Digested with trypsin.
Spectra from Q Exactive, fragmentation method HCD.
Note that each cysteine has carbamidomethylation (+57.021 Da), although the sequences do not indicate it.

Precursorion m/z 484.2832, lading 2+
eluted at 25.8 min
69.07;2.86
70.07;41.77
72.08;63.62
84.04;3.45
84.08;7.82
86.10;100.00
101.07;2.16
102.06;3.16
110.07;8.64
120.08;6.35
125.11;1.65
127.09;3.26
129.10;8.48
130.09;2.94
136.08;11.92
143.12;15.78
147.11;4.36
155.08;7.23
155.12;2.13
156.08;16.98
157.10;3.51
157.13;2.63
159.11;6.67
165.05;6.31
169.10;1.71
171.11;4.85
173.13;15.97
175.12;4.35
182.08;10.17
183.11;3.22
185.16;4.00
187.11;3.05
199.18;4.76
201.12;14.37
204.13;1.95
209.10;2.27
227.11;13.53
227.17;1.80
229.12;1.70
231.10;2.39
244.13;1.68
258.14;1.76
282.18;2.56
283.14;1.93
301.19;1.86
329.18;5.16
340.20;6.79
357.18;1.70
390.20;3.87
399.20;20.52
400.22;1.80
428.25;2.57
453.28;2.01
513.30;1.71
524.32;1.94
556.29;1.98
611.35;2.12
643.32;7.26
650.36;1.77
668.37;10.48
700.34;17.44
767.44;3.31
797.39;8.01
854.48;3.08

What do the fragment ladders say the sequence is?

Taking the precursor at m/z 484.2832 with its charge of 2+, we get a neutral mass of 966.552 Da.

y series, C-terminal end first, starting from the mass of water plus a proton (19.018):
y1 156.08: +137.06 = H
y2 227.11: +71.03 = A
y3 340.20: +113.09 = L/I
y4 453.28: +113.08 = L/I
y5 524.32: +71.04 = A
y6 611.35: +87.03 = S
y7 668.37: +57.02 = G
y8 767.44: +99.07 = V
y9 854.48: +87.04 = S
Mass difference, last y ion to MH+: 113.08 = L/I

The matched sequence, LSVGSAIIAH, has a theoretical mass of 966.550 Da. These steps cannot tell L from I.

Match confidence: 99%
Peaks accounted for:
72.08,immonium V
86.10,immonium L/I
110.07,immonium H
129.10,int. VG-CO
156.08,y1
157.10,int. VG
159.11,int. SV-CO
169.10,int. SV-H2O
173.13,a2
183.11,b2-H2O
187.11,int. SV
199.18,int. II-CO
201.12,b2
209.10,y2-H2O
227.11,y2
227.17,int. II
244.13,int. SVG
282.18,b3-H2O
329.18,int. GSAI
340.20,y3
453.28,y4
524.32,y5
611.35,y6
650.36,y7-H2O
668.37,y7
767.44,y8
854.48,y9